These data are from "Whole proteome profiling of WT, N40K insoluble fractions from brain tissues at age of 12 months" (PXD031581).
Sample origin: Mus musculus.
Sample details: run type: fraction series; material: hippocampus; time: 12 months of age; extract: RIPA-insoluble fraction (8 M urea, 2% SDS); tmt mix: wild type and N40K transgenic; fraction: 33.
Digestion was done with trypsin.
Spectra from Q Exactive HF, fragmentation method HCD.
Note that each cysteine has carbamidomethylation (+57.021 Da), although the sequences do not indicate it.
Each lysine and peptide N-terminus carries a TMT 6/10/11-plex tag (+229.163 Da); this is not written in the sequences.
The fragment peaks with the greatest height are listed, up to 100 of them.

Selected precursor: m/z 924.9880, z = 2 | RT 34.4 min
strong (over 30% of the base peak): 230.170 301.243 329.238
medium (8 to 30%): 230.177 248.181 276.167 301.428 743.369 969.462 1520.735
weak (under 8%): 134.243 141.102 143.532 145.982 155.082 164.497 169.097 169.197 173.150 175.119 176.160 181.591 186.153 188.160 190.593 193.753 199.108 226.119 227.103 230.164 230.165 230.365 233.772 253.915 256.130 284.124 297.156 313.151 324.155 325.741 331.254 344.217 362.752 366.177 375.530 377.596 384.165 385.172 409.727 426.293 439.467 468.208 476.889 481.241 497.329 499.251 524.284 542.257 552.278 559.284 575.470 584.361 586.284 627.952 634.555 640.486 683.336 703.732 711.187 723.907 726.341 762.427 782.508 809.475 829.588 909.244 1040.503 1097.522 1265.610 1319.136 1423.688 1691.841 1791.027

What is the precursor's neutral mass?
1847.961 Da, where the mass equals 2 times (m/z − 1.00728).

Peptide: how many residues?
The peptide has 17 residues.

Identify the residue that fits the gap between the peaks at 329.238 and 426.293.
The interval measures 97.055 and matches proline (P), residue mass 97.053.

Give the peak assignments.
175.119 y1 +R; 276.167 y2 +T; 559.284 y5 +PGE; 743.369 y7 +PS; 969.462 y9 +PE; 1040.503 y10 +A; 1097.522 y11 +G; 1265.610 y13 +PA; 1423.688 y15 +AS; 1520.735 y16 +P; 329.238 b1 +V; 426.293 b2 +P; 497.329 b3 +A; 584.361 b4 +S; 809.475 b7 +PAG; 542.257 y5-NH3; 726.341 y7-NH3; 301.243 a1; 141.102 internal-PA-CO; 155.082 internal-PG; 169.097 internal-PA; 199.108 internal-PE-CO; 226.119 internal-PAG; 227.103 internal-PE; 256.130 internal-PAS; 284.124 internal-PGE; 297.156 internal-PAGA; 313.151 internal-SPAG; 324.155 internal-PEP; 385.172 internal-PGET; 468.208 internal-PSPGE; 481.241 internal-PASPAG; 230.170 cleaved tag

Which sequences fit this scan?
#1 VPASPAGAPEPSPGETR [firm]

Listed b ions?
b1, b2, b3, b4 and b7.